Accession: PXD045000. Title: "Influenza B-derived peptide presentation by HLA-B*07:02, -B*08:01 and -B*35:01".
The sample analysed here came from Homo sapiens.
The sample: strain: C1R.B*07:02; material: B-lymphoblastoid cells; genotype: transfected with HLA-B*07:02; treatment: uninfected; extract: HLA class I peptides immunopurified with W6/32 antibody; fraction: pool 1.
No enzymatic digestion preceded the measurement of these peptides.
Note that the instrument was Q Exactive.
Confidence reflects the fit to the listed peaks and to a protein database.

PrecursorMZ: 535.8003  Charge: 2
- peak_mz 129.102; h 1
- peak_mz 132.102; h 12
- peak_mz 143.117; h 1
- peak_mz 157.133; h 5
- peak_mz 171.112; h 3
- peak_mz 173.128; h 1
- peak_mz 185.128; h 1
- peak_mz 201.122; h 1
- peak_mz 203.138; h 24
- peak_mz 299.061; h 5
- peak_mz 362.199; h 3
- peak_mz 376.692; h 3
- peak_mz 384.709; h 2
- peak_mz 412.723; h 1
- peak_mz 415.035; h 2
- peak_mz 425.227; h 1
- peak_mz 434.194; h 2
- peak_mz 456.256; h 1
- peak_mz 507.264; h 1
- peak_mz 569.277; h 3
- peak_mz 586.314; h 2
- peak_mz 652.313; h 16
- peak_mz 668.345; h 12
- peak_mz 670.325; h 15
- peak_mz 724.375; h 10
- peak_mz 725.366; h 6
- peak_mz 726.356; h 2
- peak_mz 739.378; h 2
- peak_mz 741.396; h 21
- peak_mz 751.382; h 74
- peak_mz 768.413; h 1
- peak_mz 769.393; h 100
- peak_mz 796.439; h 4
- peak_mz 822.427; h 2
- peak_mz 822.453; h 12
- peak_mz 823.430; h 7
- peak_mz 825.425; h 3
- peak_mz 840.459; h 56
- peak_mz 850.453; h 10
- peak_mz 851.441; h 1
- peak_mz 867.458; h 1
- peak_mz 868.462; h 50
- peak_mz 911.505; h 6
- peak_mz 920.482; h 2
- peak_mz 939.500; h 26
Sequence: VPRGSGNTVAI, probability 0.90
Calculated monoisotopic mass: 1069.5880 Da
Mass error: -1.8 ppm
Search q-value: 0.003
Observed mass: 1069.586 Da
Annotated peaks:
y1 132.102
y2 203.138
b7 668.345
b8 769.393
b9 868.462
b10 939.500
y2-H2O 185.128
b8-H2O 751.382
b9-H2O 850.453
b9-NH3 851.441
a8 741.396
a10 911.505
internal-VA-CO 143.117
internal-VA 171.112
internal-TV-CO 173.128
internal-TV 201.122
internal-PRGSGN 569.277